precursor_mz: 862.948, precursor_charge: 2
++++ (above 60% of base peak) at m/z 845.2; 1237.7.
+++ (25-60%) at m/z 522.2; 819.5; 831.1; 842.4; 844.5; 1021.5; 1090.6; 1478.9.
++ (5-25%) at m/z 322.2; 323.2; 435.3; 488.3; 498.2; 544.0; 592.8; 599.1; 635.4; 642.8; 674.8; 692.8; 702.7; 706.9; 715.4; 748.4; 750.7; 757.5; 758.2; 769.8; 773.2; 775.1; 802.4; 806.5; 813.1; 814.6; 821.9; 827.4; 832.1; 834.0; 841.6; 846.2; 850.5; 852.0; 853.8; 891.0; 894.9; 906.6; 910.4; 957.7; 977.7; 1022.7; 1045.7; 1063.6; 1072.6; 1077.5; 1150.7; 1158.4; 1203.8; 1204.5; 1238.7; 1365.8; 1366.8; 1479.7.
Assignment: VM(+15.99)IQSEDSAILSLFR
Confidence: near certain
Close rivals: none
PTMs: oxidation on M2
Share of listed intensity explained: 40%
Bonds covered: 11 of 14
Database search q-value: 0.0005
Protein: glycerophosphodiester phosphodiesterase (KP509_08G056600, A0A8T2UE80)
Species: Ceratopteris richardii
Neutral mass: 1723.881 Da
Peak labels: 1237.7 y(11), 522.2 y(4), 1478.9 y(13), 819.5 y(7), 1021.5 y(9), 1090.6 b(10), 1150.7 y(10), 1479.7 y(13) 13C, 1238.7 y(11) 13C, 748.4 y(6), 1365.8 y(12), 802.4 b(7)-NH3, 322.2 y(2), 1203.8 b(11), 635.4 y(5), 435.3 y(3), 906.6 y(8) or b(8), 977.7 b(9), 1022.7 y(9) 13C, 488.3 b(4), 1072.6 b(10)-H2O

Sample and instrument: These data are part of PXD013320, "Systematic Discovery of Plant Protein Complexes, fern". The biological source of the sample is Ceratopteris richardii. Digested with trypsin. The instrument was Orbitrap Fusion. Fragment masses are of low resolution, good to about 0.5 m/z.